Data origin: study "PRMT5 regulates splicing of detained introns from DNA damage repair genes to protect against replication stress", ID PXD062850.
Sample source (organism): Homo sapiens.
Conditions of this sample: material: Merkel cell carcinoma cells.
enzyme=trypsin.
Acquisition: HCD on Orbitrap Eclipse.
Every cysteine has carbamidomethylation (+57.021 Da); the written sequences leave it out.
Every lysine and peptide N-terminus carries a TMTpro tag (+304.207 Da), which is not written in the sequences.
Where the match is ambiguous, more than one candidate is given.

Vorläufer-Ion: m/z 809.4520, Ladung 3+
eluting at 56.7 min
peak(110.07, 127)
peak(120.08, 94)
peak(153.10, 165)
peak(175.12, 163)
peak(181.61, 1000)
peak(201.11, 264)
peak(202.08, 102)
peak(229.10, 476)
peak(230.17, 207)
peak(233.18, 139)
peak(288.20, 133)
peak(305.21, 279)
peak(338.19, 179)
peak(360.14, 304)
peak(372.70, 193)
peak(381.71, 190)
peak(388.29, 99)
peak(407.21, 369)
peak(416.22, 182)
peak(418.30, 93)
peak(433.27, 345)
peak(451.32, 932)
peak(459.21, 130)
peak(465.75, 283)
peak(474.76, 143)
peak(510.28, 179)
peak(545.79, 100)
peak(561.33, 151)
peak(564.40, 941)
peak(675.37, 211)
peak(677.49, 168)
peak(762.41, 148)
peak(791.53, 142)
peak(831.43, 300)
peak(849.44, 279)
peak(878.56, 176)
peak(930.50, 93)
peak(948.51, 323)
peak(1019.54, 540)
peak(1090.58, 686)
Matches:
1. QQNSSVAAPMMVSNILK	confident, 99%
PTMs: only the fixed ones
Formula: C92[13C]14H182N24[15N]4O31S2
Calculated mass: 2425.3318 Da
Precursor mass error: +1.0 ppm
Share of listed intensity explained: 63%
Bond coverage: 13 of 16
From protein: Mediator of RNA polymerase II transcription subunit 14 (MED14, O60244)
Taxon: Homo sapiens
Matched peaks:
* 201.11 = int PM-CO
* 202.08 = int NS
* 229.10 = int PM
* 305.21 = tag ion
* 360.14 = int PMM
* 433.27 = b1
* 451.32 = y1
* 459.21 = int PMMV
* 561.33 = b2
* 564.40 = y2
* 675.37 = b3
* 677.49 = y3
* 762.41 = b4
* 791.53 = y4
* 831.43 = b5-H2O
* 849.44 = b5
* 878.56 = y5
* 930.50 = b6-H2O
* 948.51 = b6
* 1019.54 = b7
* 1090.58 = b8